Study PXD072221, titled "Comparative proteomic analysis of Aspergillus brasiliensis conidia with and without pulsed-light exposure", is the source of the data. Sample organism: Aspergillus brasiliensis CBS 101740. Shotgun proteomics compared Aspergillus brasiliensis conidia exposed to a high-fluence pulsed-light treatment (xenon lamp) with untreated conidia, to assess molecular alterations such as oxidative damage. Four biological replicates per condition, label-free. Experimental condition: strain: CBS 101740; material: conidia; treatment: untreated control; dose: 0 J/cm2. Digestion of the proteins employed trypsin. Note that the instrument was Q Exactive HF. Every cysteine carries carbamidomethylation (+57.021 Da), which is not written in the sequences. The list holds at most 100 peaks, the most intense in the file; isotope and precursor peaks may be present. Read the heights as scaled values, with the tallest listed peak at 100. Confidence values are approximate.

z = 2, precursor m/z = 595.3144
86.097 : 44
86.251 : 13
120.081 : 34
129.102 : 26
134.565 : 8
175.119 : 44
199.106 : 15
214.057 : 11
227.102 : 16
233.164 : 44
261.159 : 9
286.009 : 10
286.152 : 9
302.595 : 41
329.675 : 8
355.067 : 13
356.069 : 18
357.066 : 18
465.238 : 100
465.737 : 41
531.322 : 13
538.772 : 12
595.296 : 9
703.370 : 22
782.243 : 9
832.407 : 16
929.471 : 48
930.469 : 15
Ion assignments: 175.12: y1 | 531.32: y4 | 703.37: y6 | 832.41: y7 | 929.47: y8 | 465.24: y8(2+) | 538.77: y9(2+) | 261.16: b2 | 233.16: a2 | 199.11: PE-CO internal | 227.10: PE internal | 86.10: L/I immonium | 120.08: F immonium | 465.74: y8(2+) 13C | 930.47: y8 13C
Best candidate: IFPEGDKLDR
ID confidence: near certain, 99%
Mods: none
Formula: C53H84N14O17
Calculated mass: 1188.6139 Da
Matched intensity: 71%
Bonds covered: 6 of 9
Species: Aspergillus brasiliensis
Order not shown by the fragments: G5-D6, K7-D9